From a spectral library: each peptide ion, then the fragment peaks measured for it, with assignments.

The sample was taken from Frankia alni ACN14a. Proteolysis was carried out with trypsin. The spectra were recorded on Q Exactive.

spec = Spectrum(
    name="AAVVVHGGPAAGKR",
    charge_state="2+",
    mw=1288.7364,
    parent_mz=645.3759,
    mz_array=np.array([110.072, 115.087, 143.082, 166.061, 171.112, 171.150, 175.119, 195.087, 197.129, 199.143, 209.140, 220.108, 237.135, 242.150, 270.182, 296.196, 313.224, 336.203, 341.218, 360.238, 369.249, 395.265, 412.292, 416.731, 425.736, 433.253, 440.287, 457.750, 475.270, 478.279, 524.805, 532.323, 546.235, 549.350, 550.361, 574.338, 577.344, 599.362, 609.858, 617.325, 634.370, 636.369, 636.865, 656.385, 676.352, 691.399, 696.379, 713.406, 775.428, 833.442, 850.465, 859.483, 930.528, 949.534, 1048.603, 1115.643, 1116.630]),
    intensity_array=np.array([16, 2, 7, 2, 1, 4, 24, 4, 13, 6, 1, 1, 7, 80, 4, 4, 21, 2, 68, 2, 4, 2, 5, 2, 83, 2, 14, 3, 29, 4, 18, 2, 5, 7, 1, 11, 14, 9, 2, 1, 4, 4, 4, 20, 2, 1, 2, 92, 2, 4, 100, 1, 2, 44, 15, 5, 1]),
    ion=["imm. H", "a(2)", "b(2)", "", "internal AV", "internal VV-CO", "y(1)", "internal HG", "", "internal VV", "internal VH-CO", "", "internal VH", "b(3)", "internal AVV", "", "a(4)", "internal VVH", "b(4)", "y(3)", "internal AVVV", "", "a(5)", "", "y(9)++", "", "b(5)", "", "y(10)++", "", "y(11)++", "", "", "a(6)", "", "y(12)++", "b(6)", "y(6)", "y(13)++", "", "b(7)", "prec-H2O++", "prec-NH3++", "y(7)", "", "", "y(8)-NH3", "y(8)", "", "y(9)-NH3", "y(9)", "b(10)", "", "y(10)", "y(11)", "b(13)", ""]
)
Assignment confidence: 0.99

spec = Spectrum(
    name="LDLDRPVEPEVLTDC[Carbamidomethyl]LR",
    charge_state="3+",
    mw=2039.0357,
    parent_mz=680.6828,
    mz_array=np.array([169.134, 175.119, 183.113, 185.165, 187.144, 199.108, 201.123, 213.087, 215.139, 227.103, 229.118, 249.159, 284.124, 288.203, 299.138, 302.134, 326.171, 327.169, 355.161, 373.172, 431.272, 448.234, 517.289, 544.362, 551.779, 563.261, 613.330, 632.317, 643.430, 664.309, 666.305, 687.847, 710.384, 742.353, 758.457, 761.358, 769.377, 777.393, 792.418, 809.454, 825.408, 849.930, 850.917, 851.407, 874.442, 876.460, 878.454, 906.470, 910.500, 936.474, 938.493, 958.565, 963.986, 987.521, 1005.501, 1020.443, 1029.620, 1058.563, 1102.559, 1129.601, 1136.592, 1164.590, 1263.653, 1374.676]),
    intensity_array=np.array([8, 36, 15, 11, 10, 19, 44, 12, 12, 48, 56, 8, 16, 9, 8, 9, 23, 10, 20, 8, 9, 34, 18, 8, 10, 31, 12, 18, 9, 100, 8, 8, 20, 10, 10, 32, 15, 85, 8, 12, 12, 8, 15, 9, 47, 55, 8, 28, 16, 11, 91, 12, 18, 26, 15, 9, 8, 11, 22, 12, 9, 53, 16, 9]),
    ion=["", "y(1)", "", "", "internal LT-CO", "internal EP-CO", "a(2)", "", "internal LT", "internal EP", "b(2)", "", "", "y(2)", "", "", "internal PVE", "", "", "", "", "y(3)", "", "", "y(9)++", "y(4)", "b(5)", "", "", "y(5)", "", "", "b(6)", "", "", "", "", "y(6)", "y(13)++", "b(7)", "", "y(14)++", "", "", "", "y(7)", "", "y(15)++", "a(8)", "", "b(8)", "", "y(16)++", "", "y(8)", "", "", "", "y(9)", "", "a(10)", "b(10)", "b(11)", ""]
)
Assignment confidence: 0.99

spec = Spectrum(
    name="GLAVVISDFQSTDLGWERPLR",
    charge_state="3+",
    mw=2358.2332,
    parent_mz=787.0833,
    mz_array=np.array([171.113, 171.149, 175.119, 185.128, 185.165, 197.129, 199.144, 201.124, 212.102, 213.159, 225.159, 229.117, 242.150, 245.077, 270.181, 272.172, 296.197, 313.224, 316.113, 327.203, 341.218, 345.224, 385.256, 399.262, 412.292, 440.288, 474.268, 513.797, 541.359, 549.344, 606.857, 665.354, 671.875, 706.893, 729.376, 735.408, 769.483, 770.398, 770.926, 802.913, 827.472, 860.428, 862.990, 895.431, 896.477, 903.943, 920.488, 951.476, 960.486, 962.995, 985.025, 991.526, 1001.010, 1008.637, 1009.589, 1010.019, 1026.590, 1036.528, 1059.556, 1062.558, 1064.551, 1095.071, 1175.636, 1312.675]),
    intensity_array=np.array([45, 6, 28, 9, 7, 11, 5, 8, 4, 6, 4, 5, 66, 10, 14, 12, 6, 18, 6, 5, 32, 8, 10, 8, 7, 12, 24, 30, 6, 33, 11, 6, 4, 5, 5, 43, 4, 4, 29, 50, 11, 20, 6, 7, 6, 77, 7, 6, 100, 5, 5, 12, 4, 6, 4, 91, 17, 5, 24, 20, 4, 15, 8, 5]),
    ion=["b(2)", "internal VV-CO", "y(1)", "internal LA", "internal VI-CO", "", "internal VV", "internal IS", "", "internal VI", "", "internal DL", "b(3)", "", "internal AVV", "", "", "a(4)", "", "", "b(4)", "", "y(3)", "internal VVIS", "a(5)", "b(5)", "", "y(8)++", "y(4)", "", "", "y(11)++", "", "", "y(12)++", "", "", "", "", "y(13)++", "", "y(14)++", "", "y(15)-NH3++", "y(7)-NH3", "y(15)++", "", "y(16)-H2O++", "y(16)++", "", "", "", "y(17)-H2O++", "", "", "y(17)++", "y(8)", "b(19)++", "y(18)++", "", "", "y(19)++", "", "y(11)-NH3"]
)
Assignment confidence: 0.99

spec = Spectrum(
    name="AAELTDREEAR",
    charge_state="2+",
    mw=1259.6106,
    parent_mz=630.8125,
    mz_array=np.array([102.055, 112.087, 115.087, 143.082, 157.575, 157.643, 157.758, 157.770, 158.092, 175.119, 201.087, 215.139, 215.424, 229.129, 243.133, 244.130, 246.156, 272.092, 272.124, 330.675, 375.198, 379.676, 385.210, 388.695, 415.193, 486.238, 495.254, 504.241, 559.773, 595.297, 599.796, 600.306, 601.287, 608.311, 608.803, 612.798, 613.295, 621.808, 643.318, 660.341, 744.353, 757.386, 758.346, 816.388, 834.400, 841.383, 853.973, 854.488, 858.434, 859.394, 886.431, 929.469, 972.479, 987.478, 1015.470, 1058.515, 1083.493, 1086.505, 1101.523, 1104.506, 1105.523]),
    intensity_array=np.array([6, 6, 19, 32, 2, 1, 2, 1, 6, 38, 5, 6, 4, 5, 1, 1, 100, 2, 32, 73, 11, 1, 2, 2, 2, 5, 42, 9, 4, 5, 1, 1, 4, 1, 12, 1, 6, 15, 2, 5, 3, 5, 12, 2, 2, 2, 2, 2, 3, 26, 10, 2, 13, 14, 62, 5, 2, 13, 6, 9, 2]),
    ion=["imm. E", "imm. R-NH3", "a(2)", "b(2)", "", "", "", "", "y(1)-NH3", "y(1)", "internal AE", "internal LT", "", "y(2)-NH3", "internal EL", "a(3)", "y(2)", "", "b(3)", "y(5)++", "y(3)", "y(6)-NH3++", "b(4)", "", "internal REE", "", "y(8)++", "y(4)", "y(9)++", "y(10)++", "", "", "b(6)", "", "", "", "", "prec-H2O++", "y(5)-NH3", "y(5)", "", "b(7)", "y(6)-NH3", "", "", "", "", "", "a(8)", "y(7)-NH3", "b(8)", "", "y(8)-NH3", "a(9)", "b(9)", "a(10)", "", "b(10)", "y(9)-NH3", "", ""]
)
Assignment confidence: 0.99

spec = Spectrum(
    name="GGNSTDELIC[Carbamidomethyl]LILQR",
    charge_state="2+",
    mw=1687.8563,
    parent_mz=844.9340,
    mz_array=np.array([120.081, 129.103, 130.065, 136.076, 143.118, 155.082, 157.134, 159.092, 170.060, 171.113, 175.119, 185.128, 185.165, 199.108, 201.124, 202.082, 213.160, 228.136, 229.093, 229.119, 242.151, 243.133, 271.104, 284.122, 286.148, 303.178, 316.125, 364.125, 382.136, 383.191, 387.207, 403.231, 416.262, 436.229, 498.235, 512.237, 516.320, 529.346, 629.401, 642.430, 643.232, 757.296, 758.443, 785.439, 802.462, 829.479, 878.588, 915.547, 942.570, 949.624, 957.555, 958.524, 983.554, 1003.094, 1028.634, 1071.608, 1125.162, 1157.672, 1160.178, 1161.170, 1272.700, 1373.746, 1454.817, 1460.790]),
    intensity_array=np.array([22, 10, 13, 11, 12, 8, 6, 7, 14, 15, 49, 8, 25, 5, 7, 6, 15, 6, 13, 8, 7, 6, 10, 19, 7, 20, 9, 7, 8, 7, 8, 10, 58, 7, 5, 7, 10, 24, 10, 18, 6, 8, 14, 6, 100, 24, 13, 79, 14, 8, 13, 7, 11, 6, 42, 15, 5, 30, 7, 7, 44, 28, 6, 9]),
    ion=["", "", "", "", "", "", "", "", "", "", "y(1)", "", "", "", "", "internal NS", "", "", "b(3)", "", "internal LQ", "internal EL", "", "", "y(2)-NH3", "y(2)", "b(4)", "", "", "", "internal LIC[Carbamidomethyl]", "", "y(3)", "", "", "", "", "y(4)", "", "y(5)", "b(7)-H2O", "b(8)-NH3", "", "y(6)-NH3", "y(6)", "", "", "y(7)", "", "", "", "", "", "", "y(8)", "", "", "y(9)", "", "", "y(10)", "y(11)", "", "y(12)"]
)
Assignment confidence: 0.99